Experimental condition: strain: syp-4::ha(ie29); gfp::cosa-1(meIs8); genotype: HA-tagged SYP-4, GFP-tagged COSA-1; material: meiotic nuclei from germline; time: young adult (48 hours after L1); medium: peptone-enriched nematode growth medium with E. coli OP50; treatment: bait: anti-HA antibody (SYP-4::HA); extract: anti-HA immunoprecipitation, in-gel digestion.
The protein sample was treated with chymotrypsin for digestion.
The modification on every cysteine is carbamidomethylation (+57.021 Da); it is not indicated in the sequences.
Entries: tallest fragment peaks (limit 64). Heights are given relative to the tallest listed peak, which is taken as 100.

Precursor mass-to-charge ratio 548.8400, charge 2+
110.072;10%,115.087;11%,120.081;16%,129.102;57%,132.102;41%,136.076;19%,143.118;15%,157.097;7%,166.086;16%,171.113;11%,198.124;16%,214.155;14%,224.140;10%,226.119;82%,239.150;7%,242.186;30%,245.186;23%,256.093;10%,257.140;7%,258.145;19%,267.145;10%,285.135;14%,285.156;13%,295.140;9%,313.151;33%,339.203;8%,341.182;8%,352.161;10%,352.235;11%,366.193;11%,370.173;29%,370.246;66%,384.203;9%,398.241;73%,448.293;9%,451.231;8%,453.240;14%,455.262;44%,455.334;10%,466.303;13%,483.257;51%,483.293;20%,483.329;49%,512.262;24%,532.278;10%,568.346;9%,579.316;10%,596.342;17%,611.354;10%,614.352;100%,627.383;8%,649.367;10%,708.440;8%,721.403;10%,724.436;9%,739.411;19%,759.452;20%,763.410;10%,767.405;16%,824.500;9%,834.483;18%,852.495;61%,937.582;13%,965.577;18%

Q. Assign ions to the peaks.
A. {"614.352": "y6+", "226.119": "PQ internal", "398.241": "b7++", "370.246": "b3+", "852.495": "b8+", "483.257": "PQSGL internal", "483.329": "b4+", "132.102": "y1+", "313.151": "PQS internal", "242.186": "b2+", "370.173": "PQSG internal", "245.186": "y2+", "483.293": "b9++", "258.145": "SGL internal", "834.483": "b8-H2O+", "965.577": "b9+", "596.342": "y6-H2O+", "198.124": "PQ-CO internal", "143.118": "GL-CO internal", "466.303": "b4-NH3+", "937.582": "a9+", "352.235": "b3-H2O+", "171.113": "GL internal", "455.334": "a4+", "824.500": "a8+", "295.140": "PQS-H2O internal", "339.203": "QLP internal", "708.440": "b6+"}

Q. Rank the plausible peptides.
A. LKQLPQSGLL
Confidence: firm

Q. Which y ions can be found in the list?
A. y1, y2 and y6.